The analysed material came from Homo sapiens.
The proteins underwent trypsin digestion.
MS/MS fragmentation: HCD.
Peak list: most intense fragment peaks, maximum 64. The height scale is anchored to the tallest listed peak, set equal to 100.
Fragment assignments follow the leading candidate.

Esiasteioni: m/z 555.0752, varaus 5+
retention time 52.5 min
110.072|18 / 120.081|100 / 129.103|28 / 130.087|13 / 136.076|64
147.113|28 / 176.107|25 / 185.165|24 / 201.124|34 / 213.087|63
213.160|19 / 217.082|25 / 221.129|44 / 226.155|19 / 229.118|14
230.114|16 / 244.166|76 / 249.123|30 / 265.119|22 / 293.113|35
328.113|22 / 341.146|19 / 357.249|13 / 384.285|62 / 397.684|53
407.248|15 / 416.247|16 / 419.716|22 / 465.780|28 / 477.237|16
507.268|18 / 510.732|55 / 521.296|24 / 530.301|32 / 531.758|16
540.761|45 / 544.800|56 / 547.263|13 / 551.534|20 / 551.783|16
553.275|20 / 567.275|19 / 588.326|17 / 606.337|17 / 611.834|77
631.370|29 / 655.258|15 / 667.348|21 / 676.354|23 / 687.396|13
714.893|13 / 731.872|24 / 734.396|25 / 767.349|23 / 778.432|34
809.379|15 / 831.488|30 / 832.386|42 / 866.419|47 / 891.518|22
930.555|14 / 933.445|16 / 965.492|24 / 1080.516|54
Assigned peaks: 110.072: immonium H, 120.081: immonium F, 129.103: y1-H2O, 130.087: y1-NH3, 136.076: immonium Y, 147.113: y1, 201.124: int. VT, 213.087: int. DP, 221.129: a2, 226.155: y2-H2O, 229.118: int. EV, 244.166: y2, 249.123: b2, 265.119: int. EY-CO, 293.113: int. EY, 328.113: int. DPD, 341.146: int. PDQ, 357.249: y3, 416.247: y7^2, 465.780: y8^2, 521.296: y9-H2O^2, 530.301: y9^2, 531.758: b9-H2O^2, 540.761: b9^2, 611.834: y10^2, 631.370: y5, 667.348: y11-H2O^2, 676.354: y11^2, 731.872: y12-NH3^2, 767.349: b6, 831.488: y7, 866.419: b7, 930.555: y8, 965.492: b8, 1080.516: b9
Best hit: FTFSHFVVDPDQEYEVTVHHLPK (0.99)
Modifications: none; Theoretical neutral mass: 2770.3391 Da; Source protein: Interleukin-17 receptor A (IL17RA, Q96F46); Location: 144-166; Organism: Homo sapiens; Observed mass: 2770.340 Da; Residues whose order the peaks leave open: F1-T2, F3-F6, P10-Q12, T17-V18